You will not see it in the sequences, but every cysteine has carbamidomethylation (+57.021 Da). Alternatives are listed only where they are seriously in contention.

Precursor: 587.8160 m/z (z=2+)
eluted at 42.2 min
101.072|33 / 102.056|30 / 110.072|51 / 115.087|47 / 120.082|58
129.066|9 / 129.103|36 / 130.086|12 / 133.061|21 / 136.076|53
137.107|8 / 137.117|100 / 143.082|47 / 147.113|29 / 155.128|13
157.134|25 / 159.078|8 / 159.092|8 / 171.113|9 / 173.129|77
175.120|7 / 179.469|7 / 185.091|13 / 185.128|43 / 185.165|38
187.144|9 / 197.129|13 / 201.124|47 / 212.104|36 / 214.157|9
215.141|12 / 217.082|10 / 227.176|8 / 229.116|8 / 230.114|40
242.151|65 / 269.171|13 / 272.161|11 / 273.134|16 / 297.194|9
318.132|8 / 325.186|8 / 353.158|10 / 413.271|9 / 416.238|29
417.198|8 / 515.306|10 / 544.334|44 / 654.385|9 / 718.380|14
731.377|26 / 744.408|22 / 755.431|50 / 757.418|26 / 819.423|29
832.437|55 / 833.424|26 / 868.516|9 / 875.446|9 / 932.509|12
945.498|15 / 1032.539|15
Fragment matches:
m/z 155.13: y1
m/z 269.17: y2
m/z 416.24: y3
m/z 515.31: y4
m/z 731.38: y6
m/z 832.44: y7
m/z 945.50: y8
m/z 1032.54: y9
m/z 143.08: b2
m/z 230.11: b3
m/z 137.12: y1-H2O
m/z 212.10: b3-H2O
m/z 325.19: b4-H2O
m/z 115.09: a2
m/z 272.16: internal-ASI
m/z 318.13: internal-TSE
m/z 417.20: internal-TSEV
m/z 102.06: imm E
m/z 120.08: imm F
Matches:
- AASITSEVFNK[Label:13C(6)15N(2)], probability 99%
Formula: C45[13C]6H83N11[15N]2O18
Monoisotopic mass: 1173.6121 Da
Precursor mass error: +4.5 ppm
Explained intensity: 37%
Bonds covered: 8 of 10
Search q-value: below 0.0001

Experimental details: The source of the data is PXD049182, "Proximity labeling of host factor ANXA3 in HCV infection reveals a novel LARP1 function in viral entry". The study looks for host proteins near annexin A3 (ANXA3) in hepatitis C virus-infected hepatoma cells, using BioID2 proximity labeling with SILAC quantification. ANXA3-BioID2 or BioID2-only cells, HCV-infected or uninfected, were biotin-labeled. Sample details: organism: Homo sapiens; hepatitis C virus; strain: Huh7.5; material: cell lysate streptavidin pull-down; extract: biotinylated proteins, streptavidin enrichment, in-gel trypsin digest. Cleavage enzyme: trypsin. Instrument and fragmentation method: Q Exactive, HCD.